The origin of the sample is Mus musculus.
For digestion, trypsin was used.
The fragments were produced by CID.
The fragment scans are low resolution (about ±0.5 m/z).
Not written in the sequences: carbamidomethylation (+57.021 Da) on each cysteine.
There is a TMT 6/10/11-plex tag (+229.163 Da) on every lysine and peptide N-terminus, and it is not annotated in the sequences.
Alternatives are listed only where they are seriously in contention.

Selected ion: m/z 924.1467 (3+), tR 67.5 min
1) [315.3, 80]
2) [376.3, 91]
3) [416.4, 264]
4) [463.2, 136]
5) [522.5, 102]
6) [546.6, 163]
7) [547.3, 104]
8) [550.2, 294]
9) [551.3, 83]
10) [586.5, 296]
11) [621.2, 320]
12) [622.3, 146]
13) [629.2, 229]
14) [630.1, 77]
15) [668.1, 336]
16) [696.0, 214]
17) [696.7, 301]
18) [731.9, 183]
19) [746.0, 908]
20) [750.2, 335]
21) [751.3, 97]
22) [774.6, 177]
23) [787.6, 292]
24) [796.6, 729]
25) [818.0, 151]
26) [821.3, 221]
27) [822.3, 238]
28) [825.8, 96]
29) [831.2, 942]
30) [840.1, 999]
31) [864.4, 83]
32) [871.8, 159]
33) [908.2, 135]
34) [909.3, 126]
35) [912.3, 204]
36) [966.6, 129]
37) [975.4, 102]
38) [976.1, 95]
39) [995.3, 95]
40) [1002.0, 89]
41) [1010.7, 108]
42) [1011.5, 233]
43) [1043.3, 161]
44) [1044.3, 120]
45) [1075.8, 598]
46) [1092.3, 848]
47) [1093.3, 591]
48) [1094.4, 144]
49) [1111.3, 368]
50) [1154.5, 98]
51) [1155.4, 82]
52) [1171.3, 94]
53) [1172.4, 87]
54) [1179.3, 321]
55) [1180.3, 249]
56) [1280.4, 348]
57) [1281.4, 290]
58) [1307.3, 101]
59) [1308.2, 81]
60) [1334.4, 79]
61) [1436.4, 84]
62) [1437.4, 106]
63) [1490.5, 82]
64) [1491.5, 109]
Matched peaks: {"b3^2": 315.3, "y2": 463.2, "y9^2": 546.6, "y3": 550.2, "y3 iso1": 551.3, "y4": 621.2, "y4 iso1": 622.3, "b3": 629.2, "b3 iso1": 630.1, "b9^2": 668.1, "b10^2": 696.7, "b11^2": 746.0, "y5": 750.2, "y5 iso1": 751.3, "b12^2": 796.6, "y6": 821.3, "b5": 831.2, "b13^2": 840.1, "y15^2": 864.4, "y7": 908.2, "b16^2": 975.4, "y8": 995.3, "b17-H2O^2": 1002.0, "b7": 1043.3, "b7 iso1": 1044.3, "b18^2": 1075.8, "y9": 1092.3, "y9 iso1": 1093.3, "b19^2": 1111.3, "b20^2": 1154.5, "b8": 1171.3, "b8 iso1": 1172.4, "y10": 1179.3, "y10 iso1": 1180.3, "y11": 1280.4, "y11 iso1": 1281.4, "b9": 1334.4, "y13": 1436.4, "b11": 1490.5}
Proposed sequence: RQDSDLVQYGVTSPSSAEASSK
Probability: 99%
Runners-up: none
Modifications: only the fixed ones; Molecular formula: C111[13C]8H194N30[15N]2O43; Theoretical neutral mass: 2769.4187 Da; Error: -0.1 ppm; Explained intensity: 74%; Bonds covered: 16 of 21; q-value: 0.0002; Neutral mass: 2769.418 Da; Residues the ladder does not order: R1-D3, S4-D5, L6-V7, S21-K22